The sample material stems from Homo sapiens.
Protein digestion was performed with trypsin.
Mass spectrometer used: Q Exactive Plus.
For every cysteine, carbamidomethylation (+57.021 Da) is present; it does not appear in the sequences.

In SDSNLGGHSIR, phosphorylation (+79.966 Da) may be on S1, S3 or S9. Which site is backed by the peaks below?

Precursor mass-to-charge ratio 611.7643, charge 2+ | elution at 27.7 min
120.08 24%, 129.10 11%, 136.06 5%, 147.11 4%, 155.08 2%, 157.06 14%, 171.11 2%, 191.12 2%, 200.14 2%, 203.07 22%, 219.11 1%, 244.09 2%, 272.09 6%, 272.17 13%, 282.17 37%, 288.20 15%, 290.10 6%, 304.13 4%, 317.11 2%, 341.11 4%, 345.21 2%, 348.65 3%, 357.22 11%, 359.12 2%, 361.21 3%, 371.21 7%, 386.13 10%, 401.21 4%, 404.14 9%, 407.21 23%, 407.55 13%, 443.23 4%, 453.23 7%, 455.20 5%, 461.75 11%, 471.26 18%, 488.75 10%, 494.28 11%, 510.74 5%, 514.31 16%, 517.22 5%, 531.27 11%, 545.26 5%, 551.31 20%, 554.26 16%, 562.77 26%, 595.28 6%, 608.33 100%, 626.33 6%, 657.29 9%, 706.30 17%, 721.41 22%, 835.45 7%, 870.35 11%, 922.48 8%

The location is S9: SDSNLGGHS(ph)IR. Judged by b3 at 290.10, b4 at 404.14 and y6 at 706.30, the fit is to S9 and not to S3. The observation of b2 at 203.07, b4 at 404.14 and y6 at 706.30 is consistent with S9 and inconsistent with S1.

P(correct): 99%
Peak identities:
288.20 y2
455.20 y3
706.30 y6
203.07 b2
290.10 b3
404.14 b4
517.22 b5
357.22 y3-H3PO4
494.28 y4-H3PO4
551.31 y5-H3PO4
608.33 y6-H3PO4
721.41 y7-H3PO4
361.21 y7-H3PO4 2+
835.45 y8-H3PO4
922.48 y9-H3PO4
461.75 y9-H3PO4 2+
272.09 b3-H2O
386.13 b4-H2O
562.77 p-H3PO4 2+
171.11 LG internal
317.11 DSN internal